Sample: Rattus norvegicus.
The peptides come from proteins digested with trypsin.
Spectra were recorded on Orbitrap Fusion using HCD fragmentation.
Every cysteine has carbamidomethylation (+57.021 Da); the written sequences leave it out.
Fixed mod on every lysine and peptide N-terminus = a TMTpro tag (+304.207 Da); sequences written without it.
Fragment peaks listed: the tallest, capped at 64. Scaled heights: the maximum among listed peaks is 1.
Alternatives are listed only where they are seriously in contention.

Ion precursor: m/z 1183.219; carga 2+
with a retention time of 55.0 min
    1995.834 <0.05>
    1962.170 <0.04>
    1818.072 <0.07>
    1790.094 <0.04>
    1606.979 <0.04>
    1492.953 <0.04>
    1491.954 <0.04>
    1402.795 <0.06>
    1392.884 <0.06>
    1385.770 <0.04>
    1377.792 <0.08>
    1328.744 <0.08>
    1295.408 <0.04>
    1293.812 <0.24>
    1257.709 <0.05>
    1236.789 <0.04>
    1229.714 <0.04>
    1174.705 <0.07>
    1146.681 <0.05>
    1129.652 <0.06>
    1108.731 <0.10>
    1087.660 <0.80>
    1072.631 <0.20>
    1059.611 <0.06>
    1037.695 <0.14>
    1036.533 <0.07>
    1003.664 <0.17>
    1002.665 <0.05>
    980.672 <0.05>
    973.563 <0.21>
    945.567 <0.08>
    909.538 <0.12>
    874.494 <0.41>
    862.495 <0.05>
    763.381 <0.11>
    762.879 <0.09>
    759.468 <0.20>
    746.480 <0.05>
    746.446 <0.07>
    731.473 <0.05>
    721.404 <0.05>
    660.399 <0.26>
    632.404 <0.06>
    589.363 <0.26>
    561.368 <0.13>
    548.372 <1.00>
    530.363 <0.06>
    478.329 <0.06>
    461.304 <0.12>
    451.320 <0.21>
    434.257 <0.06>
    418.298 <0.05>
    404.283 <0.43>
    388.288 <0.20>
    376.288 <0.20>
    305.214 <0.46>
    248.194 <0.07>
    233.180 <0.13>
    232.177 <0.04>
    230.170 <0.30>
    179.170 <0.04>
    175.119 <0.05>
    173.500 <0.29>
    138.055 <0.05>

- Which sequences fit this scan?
  VGQAVDVVGQAGKPK
Match confidence: 0.99

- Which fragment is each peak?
  305.214 → intact tag
376.288 → a1
404.283 → b1
451.320 → y1
461.304 → b2
530.363 → y2-H2O
548.372 → y2
561.368 → a3
589.363 → b3
632.404 → a4
660.399 → b4
731.473 → a5
746.480 → y9++
759.468 → b5
874.494 → b6
909.538 → b13++
945.567 → a7
973.563 → b7
980.672 → y3
1037.695 → y4
1072.631 → b8
1108.731 → y5
1129.652 → b9
1174.705 → parent-NH3++
1229.714 → a10
1236.789 → y6
1257.709 → b10
1293.812 → y7
1328.744 → b11
1385.770 → b12
1392.884 → y8
1491.954 → y9
1492.953 → y9 isotope
1606.979 → y10
1818.072 → b13
1962.170 → y14

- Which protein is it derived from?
  26S proteasome non-ATPase regulatory subunit 2 (Psmd2, Q4FZT9), residues 846 to 860.

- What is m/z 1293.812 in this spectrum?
  m/z 1293.812 is assigned as y7, that is, the last 7 residues (GQAGKPK), charge 1+.